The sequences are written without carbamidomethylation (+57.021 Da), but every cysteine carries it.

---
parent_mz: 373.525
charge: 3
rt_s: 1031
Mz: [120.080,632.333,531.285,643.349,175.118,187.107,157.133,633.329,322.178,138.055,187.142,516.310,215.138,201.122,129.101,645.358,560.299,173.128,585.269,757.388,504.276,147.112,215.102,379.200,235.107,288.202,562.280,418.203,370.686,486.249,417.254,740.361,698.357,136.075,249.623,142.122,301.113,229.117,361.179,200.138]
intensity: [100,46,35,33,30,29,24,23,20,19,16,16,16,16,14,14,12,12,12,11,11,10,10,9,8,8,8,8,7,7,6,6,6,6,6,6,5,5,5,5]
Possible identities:
1. FDVNPENKR, confident
Modifications: none
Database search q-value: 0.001
Source protein: Poly(A) polymerase (pap-1, Q9U2P3)
Location: 425-433
Protein's organism: Caenorhabditis elegans
Neutral mass: 1117.553 Da
Order not fixed by the main ion series: D2-V3, P5-E6, N7-K8
Labelled peaks:
imm(F) 120.080
y1 175.118
a2 235.107
y5++ 322.178
y6-NH3++ 370.686
y6++ 379.200
y3 417.254
y8++ 486.249
y5 643.349
y6-NH3 740.361
y6 757.388

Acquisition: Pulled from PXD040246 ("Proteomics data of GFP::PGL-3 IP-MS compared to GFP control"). The biological material was derived from Caenorhabditis elegans. Experimental condition: material: embryos; treatment: heat stress (26 °C); extract: GFP-Trap immunoprecipitation. The protease used was trypsin. Instrument = Orbitrap Exploris 480; fragmentation = HCD.